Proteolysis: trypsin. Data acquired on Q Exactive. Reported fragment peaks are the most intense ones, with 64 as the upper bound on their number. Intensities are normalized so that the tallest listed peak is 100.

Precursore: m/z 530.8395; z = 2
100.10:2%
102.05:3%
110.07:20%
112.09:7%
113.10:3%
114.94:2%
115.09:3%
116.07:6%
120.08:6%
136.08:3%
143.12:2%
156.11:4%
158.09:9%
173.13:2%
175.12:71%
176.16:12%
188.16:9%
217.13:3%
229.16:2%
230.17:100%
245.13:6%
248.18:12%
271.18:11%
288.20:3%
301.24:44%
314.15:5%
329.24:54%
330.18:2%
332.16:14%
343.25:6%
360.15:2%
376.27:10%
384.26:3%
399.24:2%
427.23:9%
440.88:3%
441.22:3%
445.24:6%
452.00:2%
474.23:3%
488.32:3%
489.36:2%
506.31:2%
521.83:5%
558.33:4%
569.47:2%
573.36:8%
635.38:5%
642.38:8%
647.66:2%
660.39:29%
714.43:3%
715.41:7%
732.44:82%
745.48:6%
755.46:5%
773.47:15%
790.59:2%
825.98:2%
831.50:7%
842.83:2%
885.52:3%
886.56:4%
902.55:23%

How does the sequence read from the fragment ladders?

Precursor: m/z 530.8395; charge: 2+; neutral mass: 1059.664 Da.

The y-ion series, read from the C-terminus, with a start of 19.018 (water plus a proton):
y1 175.12: +156.10 = R
y2 288.20: +113.08 = L/I
y4 488.32: +200.12 = a gap (could be L/I + S, or T + V, in either order)
y5 635.38: +147.06 = F
y6 732.44: +97.06 = P
MH+ exceeds the last y ion by 328.23, corresponding to V with the terminal +229.16

Starting from a proton (1.007), the b series reads from the N-terminus:
b1 329.24: +328.23 = V with the terminal +229.16
b3 573.36: +244.12 = a gap (could be F + P, or L/I + M, in either order)
b4 660.39: +87.03 = S
b5 773.47: +113.08 = L/I
b6 886.56: +113.09 = L/I
From the last b ion to the whole peptide (MH+, less water): 156.10 = R

Matched to [TMT6plex]-VPFSILR, 1059.664 Da calc. Telling L from I takes more than these masses.

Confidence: confident, 98%
Assigned peaks: 112.09 imm(R-NH3) | 120.08 imm(F) | 158.09 y1-NH3+ | 175.12 y1+ | 217.13 internal PF-CO | 230.17 tag ion | 245.13 internal PF | 271.18 y2-NH3+ | 288.20 y2+ | 301.24 a1+ | 314.15 internal PFS-H2O | 329.24 b1+ | 332.16 internal PFS | 384.26 y3-NH3+ | 445.24 internal PFSI | 488.32 y4+ | 521.83 parent-H2O++ | 558.33 internal PFSIL | 573.36 b3+ | 635.38 y5+ | 642.38 b4-H2O+ | 660.39 b4+ | 714.43 y6-H2O+ | 715.41 y6-NH3+ | 732.44 y6+ | 745.48 a5+ | 755.46 b5-H2O+ | 773.47 b5+ | 886.56 b6+